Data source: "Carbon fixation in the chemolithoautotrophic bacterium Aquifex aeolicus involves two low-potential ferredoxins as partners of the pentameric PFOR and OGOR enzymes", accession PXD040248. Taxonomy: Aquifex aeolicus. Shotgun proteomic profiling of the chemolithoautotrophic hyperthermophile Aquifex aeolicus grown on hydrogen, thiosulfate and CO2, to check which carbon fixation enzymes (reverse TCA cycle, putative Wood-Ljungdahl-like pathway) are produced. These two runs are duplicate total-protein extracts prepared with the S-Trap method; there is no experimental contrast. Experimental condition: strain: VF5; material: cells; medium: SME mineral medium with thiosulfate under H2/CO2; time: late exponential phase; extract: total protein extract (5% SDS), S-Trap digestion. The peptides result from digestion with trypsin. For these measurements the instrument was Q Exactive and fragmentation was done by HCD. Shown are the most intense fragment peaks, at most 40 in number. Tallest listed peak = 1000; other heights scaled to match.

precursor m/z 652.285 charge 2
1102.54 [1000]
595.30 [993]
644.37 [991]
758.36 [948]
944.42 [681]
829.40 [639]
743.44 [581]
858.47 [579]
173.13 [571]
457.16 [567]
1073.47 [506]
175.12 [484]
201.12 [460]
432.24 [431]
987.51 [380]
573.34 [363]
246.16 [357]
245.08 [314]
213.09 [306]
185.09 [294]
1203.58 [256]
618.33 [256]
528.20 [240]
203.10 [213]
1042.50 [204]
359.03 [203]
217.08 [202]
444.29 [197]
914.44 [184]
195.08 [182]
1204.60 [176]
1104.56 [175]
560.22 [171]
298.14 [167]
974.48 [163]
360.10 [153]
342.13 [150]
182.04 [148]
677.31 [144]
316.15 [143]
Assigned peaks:
* 175.12 = y1+
* 246.16 = y2+
* 432.24 = y3+
* 595.30 = y4+
* 758.36 = y5+
* 829.40 = y6+
* 944.42 = y7+
* 1073.47 = y8+
* 213.09 = b2-H2O+
* 342.13 = b3-H2O+
* 457.16 = b4-H2O+
* 528.20 = b5-H2O+
* 203.10 = a2+
* 217.08 = int(ED-CO)
* 245.08 = int(ED)
Peptide: ETEDAYYWAR (confident)
Mods: none
Monoisotopic mass: 1302.5517 Da
Bonds covered: 8 of 9
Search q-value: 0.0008
Source protein: Cysteine synthase (cysM, O67507)
Protein positions: 260-269
Species: Aquifex aeolicus
Observed mass: 1302.555 Da
Peptide ends: one end was not made by the enzyme